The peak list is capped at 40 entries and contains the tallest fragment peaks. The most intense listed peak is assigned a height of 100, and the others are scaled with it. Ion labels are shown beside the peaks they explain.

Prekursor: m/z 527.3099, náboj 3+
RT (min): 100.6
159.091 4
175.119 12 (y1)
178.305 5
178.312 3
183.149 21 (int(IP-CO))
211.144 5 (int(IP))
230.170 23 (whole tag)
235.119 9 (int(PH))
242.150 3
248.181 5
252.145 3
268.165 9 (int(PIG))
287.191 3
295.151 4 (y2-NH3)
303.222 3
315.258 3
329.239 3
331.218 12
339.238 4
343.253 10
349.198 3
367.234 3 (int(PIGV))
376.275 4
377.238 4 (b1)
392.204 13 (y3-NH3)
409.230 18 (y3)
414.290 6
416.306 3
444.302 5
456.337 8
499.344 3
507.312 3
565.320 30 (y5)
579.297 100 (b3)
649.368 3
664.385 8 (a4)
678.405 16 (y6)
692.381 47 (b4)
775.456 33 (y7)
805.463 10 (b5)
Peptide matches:
1. (tmt)-FSDLIPIGVPHR | 99%
Mods: a TMT 6/10/11-plex tag on the N-terminus
Molecular formula: C71[13C]4H119N18[15N]O18
Theoretical neutral mass: 1578.9085 Da
Precursor mass error: -0.4 ppm
Share of listed intensity explained: 79%
Bonds covered: 8 of 11
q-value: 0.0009
Residues the ladder does not order: S2-D3, G8-V9, P10-H11

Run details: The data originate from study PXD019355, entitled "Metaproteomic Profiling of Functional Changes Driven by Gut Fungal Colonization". Taxon: Mus musculus. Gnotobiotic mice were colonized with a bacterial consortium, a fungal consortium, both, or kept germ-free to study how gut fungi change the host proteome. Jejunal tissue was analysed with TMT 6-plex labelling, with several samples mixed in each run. The sample: material: jejunal tissue. Enzymatic digestion was performed using trypsin. MS instrument: Orbitrap Fusion Lumos | fragmentation: HCD.